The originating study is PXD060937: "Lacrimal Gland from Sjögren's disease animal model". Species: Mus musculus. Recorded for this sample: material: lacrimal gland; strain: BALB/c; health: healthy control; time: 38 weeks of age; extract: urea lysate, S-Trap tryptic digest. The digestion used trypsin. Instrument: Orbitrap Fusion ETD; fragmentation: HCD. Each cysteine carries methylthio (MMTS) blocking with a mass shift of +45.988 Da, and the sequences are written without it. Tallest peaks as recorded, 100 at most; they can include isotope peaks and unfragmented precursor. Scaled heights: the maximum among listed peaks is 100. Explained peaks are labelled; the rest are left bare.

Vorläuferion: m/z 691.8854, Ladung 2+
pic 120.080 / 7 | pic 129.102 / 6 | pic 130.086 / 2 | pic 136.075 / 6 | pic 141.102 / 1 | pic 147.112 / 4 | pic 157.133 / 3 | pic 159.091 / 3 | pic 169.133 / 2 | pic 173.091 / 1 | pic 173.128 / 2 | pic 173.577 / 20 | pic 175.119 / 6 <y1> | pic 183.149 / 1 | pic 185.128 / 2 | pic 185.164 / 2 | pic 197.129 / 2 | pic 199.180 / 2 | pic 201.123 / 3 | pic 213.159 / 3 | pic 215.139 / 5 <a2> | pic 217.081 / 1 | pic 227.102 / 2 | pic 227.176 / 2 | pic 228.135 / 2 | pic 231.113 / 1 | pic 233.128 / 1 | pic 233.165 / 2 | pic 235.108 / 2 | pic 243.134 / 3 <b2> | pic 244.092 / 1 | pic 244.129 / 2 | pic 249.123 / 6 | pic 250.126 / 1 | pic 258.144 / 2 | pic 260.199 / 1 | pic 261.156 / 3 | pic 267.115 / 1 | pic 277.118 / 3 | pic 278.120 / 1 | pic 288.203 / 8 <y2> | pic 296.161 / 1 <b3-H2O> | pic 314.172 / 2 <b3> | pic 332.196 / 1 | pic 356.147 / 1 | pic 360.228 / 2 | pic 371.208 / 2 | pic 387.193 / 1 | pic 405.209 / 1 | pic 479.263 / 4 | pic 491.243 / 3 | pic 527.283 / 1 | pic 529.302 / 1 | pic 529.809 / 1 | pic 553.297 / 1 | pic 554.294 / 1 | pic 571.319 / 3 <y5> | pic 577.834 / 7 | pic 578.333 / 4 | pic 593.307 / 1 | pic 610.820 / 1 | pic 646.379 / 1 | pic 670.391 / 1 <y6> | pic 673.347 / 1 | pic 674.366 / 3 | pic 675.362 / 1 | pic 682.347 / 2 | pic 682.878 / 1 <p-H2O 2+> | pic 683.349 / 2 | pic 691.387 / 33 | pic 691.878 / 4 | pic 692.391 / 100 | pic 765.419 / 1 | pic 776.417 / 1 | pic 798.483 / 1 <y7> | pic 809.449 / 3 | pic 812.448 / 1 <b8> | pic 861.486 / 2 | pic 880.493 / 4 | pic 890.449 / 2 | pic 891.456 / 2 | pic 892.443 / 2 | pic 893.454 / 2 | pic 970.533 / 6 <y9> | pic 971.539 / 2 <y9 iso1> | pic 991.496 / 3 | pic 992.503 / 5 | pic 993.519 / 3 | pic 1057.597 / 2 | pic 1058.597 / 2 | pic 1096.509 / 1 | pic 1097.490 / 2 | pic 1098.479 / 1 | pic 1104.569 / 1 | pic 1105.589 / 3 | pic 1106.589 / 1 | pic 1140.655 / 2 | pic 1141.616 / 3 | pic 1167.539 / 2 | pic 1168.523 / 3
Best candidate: EIAVGDKVPADIR (prob. 99%)
Chemical formula: C60H103N17O20; Cleavages seen: 8 of 12; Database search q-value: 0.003; Protein match: Sarcoplasmic/endoplasmic reticulum calcium ATPase 2 (Atp2a2, O55143); Location: 152-164; Residues the ladder does not order: E1-I2, G5-D6, P9-D11